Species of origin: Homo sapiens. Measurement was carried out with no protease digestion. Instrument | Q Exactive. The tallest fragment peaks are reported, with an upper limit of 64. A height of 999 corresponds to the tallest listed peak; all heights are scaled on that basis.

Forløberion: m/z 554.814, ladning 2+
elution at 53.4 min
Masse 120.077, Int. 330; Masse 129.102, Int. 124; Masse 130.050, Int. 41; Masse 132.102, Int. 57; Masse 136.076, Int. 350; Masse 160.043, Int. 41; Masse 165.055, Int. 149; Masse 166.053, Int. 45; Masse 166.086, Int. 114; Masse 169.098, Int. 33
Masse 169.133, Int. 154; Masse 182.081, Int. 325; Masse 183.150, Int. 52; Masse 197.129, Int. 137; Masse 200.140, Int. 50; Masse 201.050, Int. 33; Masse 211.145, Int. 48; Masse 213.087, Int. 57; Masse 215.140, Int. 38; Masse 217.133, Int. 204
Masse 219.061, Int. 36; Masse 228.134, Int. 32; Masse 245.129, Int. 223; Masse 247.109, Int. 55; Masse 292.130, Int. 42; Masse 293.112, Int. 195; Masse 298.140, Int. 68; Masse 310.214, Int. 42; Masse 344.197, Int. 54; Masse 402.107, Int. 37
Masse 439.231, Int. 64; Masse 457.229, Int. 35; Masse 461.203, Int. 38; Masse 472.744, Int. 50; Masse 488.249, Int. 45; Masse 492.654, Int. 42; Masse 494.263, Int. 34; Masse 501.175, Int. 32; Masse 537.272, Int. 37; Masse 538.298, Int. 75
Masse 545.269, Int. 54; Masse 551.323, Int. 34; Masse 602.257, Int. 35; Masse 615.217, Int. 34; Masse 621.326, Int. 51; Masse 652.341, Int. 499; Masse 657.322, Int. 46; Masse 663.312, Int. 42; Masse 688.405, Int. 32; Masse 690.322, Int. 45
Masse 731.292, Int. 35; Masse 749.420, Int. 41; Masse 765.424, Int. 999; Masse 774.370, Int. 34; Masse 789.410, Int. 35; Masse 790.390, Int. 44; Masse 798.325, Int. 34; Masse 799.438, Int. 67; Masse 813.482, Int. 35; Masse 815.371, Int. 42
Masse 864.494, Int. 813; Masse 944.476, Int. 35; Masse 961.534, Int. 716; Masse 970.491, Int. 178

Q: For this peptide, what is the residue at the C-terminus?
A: Tyrosine, i.e. Y.

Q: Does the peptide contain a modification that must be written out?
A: Modifications to report: none.

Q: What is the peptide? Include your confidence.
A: {"FPVLNVTRY": "99%"}

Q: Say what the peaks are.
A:
182.081: y1
439.231: y3
538.298: y4
652.341: y5
765.424: y6
864.494: y7
245.129: b2
344.197: b3
217.133: a2
169.133: PV-CO internal
197.129: PV internal
200.140: LN-CO internal
228.134: LN internal
310.214: PVL internal
136.076: imm Y
Probably mixed in: FPDKPITQY (2+, m/z 554.79): b4 488.249, y5 621.326, y6 749.420, b7 799.438